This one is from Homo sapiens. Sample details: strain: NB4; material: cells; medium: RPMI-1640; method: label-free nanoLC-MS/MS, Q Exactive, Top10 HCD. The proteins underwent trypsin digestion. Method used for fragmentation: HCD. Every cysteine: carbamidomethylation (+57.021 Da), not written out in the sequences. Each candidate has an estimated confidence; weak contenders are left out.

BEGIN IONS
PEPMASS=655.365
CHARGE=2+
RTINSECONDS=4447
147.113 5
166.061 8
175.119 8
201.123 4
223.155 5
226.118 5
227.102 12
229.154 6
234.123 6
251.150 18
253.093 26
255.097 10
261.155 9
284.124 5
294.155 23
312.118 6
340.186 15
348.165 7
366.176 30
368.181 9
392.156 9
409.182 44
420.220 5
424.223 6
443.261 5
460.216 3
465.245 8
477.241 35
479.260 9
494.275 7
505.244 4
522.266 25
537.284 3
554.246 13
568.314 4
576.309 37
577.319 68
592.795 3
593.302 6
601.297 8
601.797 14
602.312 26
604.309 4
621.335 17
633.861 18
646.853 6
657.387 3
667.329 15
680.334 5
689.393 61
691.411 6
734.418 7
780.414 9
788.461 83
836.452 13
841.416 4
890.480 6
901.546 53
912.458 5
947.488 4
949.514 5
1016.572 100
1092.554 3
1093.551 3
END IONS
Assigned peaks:
175.119	y1
253.093	int(HD)
294.155	b2
366.176	int(HDI)
409.182	b3
420.220	y4
460.216	y5-NH3
465.245	int(HDIV)
477.241	y5
494.275	a4
522.266	b4
576.309	y6
577.319	y11²⁺
621.335	b5
646.853	p-NH3²⁺
689.393	y7
734.418	b6
788.461	y8
901.546	y9
1016.572	y10
Possible identities:
1. [Carbamyl]-IHDIVLVGGSTR, probability 50%
2. [Carbamyl]-IHDLVLVGGSTR, probability 50%
I/L variants: identical fragment masses.
Precursor neutral mass: 1308.715 Da